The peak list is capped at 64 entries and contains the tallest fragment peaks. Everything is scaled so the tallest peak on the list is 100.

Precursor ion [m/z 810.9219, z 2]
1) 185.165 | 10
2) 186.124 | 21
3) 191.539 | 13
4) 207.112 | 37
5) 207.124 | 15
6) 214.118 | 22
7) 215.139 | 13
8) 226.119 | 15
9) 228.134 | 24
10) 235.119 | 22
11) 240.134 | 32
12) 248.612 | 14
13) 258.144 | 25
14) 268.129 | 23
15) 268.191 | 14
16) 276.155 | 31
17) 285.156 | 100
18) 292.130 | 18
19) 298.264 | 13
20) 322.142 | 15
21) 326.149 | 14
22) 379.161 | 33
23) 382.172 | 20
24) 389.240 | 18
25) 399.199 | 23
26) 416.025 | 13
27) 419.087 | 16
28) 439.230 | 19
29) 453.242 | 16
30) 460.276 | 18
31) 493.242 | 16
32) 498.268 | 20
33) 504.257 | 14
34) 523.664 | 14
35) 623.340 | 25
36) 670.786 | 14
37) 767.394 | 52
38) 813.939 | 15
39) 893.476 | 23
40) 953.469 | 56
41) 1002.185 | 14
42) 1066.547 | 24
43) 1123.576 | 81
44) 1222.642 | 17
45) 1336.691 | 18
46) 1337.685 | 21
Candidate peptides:
* NGLNVGLWGSYAIEK: 99%
Modified residues: none
Molecular formula: C74H113N19O22
Precursor mass error: -0.9 ppm
Intensity explained: 63%
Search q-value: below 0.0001
Protein match: Uncharacterized protein (CT0984, Q8KDR1)
Position in protein: 62-76
Measured neutral mass: 1619.829 Da
Order not fixed by the main ion series: N1-L3, G9-S10, E14-K15
Annotated peaks: {"y2": 276.155, "y3": 389.240, "y4": 460.276, "y5": 623.340, "y7": 767.394, "y8": 953.469, "y9": 1066.547, "y10": 1123.576, "y11": 1222.642, "y12": 1336.691, "b3": 285.156, "b4": 399.199, "b5": 498.268, "y2-H2O": 258.144, "b3-NH3": 268.129, "b4-NH3": 382.172, "internal-NV-CO": 186.124, "internal-NV": 214.118, "internal-LN": 228.134, "internal-SYA": 322.142, "internal-GSYA": 379.161, "y12 13C": 1337.685}

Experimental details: Sample source (organism): Chlorobaculum tepidum TLS. Conditions of this sample: material: whole cell lysate; time: 40 hours post incubation. The enzyme used for digestion was trypsin. Fragmentation: HCD.